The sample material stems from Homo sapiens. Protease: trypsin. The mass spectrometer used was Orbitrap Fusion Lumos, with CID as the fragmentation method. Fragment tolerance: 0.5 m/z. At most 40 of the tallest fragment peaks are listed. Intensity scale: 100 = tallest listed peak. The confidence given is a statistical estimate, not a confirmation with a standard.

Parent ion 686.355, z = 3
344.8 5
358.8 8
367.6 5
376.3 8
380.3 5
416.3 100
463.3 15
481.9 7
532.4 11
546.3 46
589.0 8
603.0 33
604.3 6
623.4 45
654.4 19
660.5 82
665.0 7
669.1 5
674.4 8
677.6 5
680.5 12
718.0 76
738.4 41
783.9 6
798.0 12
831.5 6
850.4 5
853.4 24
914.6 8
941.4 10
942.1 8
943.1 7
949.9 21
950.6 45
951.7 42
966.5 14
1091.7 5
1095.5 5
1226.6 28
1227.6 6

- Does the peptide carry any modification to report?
  Yes; a TMT 6/10/11-plex tag on the N-terminus, a TMT 6/10/11-plex tag on K1, carbamidomethylation on C9 and a TMT 6/10/11-plex tag on K11.

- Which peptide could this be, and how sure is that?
  [TMT6plex]-K[TMT6plex]EDMELDDC[Carbamidomethyl]SK[TMT6plex] (prob. 0.99)

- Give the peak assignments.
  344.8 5 ?
358.8 8 b(2)^2+
367.6 5 ?
376.3 8 y(1)
380.3 5 ?
416.3 100 b(3)^2+
463.3 15 y(2)
481.9 7 b(4)^2+
532.4 11 ?
546.3 46 b(5)^2+
589.0 8 ?
603.0 33 b(6)^2+
604.3 6 ?
623.4 45 y(3)
654.4 19 ?
660.5 82 b(7)^2+
665.0 7 ?
669.1 5 ?
674.4 8 ?
677.6 5 ?
680.5 12 parent-H2O^3+
718.0 76 b(8)^2+
738.4 41 y(4)
783.9 6 ?
798.0 12 b(9)^2+
831.5 6 b(3)
850.4 5 ?
853.4 24 y(5)
914.6 8 ?
941.4 10 ?
942.1 8 ?
943.1 7 ?
949.9 21 ?
950.6 45 ?
951.7 42 ?
966.5 14 y(6)
1091.7 5 b(5)
1095.5 5 y(7)
1226.6 28 y(8)
1227.6 6 y(8) isotope

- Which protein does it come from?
  Sarcoplasmic/endoplasmic reticulum calcium ATPase 3 (ATP2A3, Q93084), residues 573 to 583.

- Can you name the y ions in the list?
  y1, y2, y3, y4, y5, y6, y7 and y8.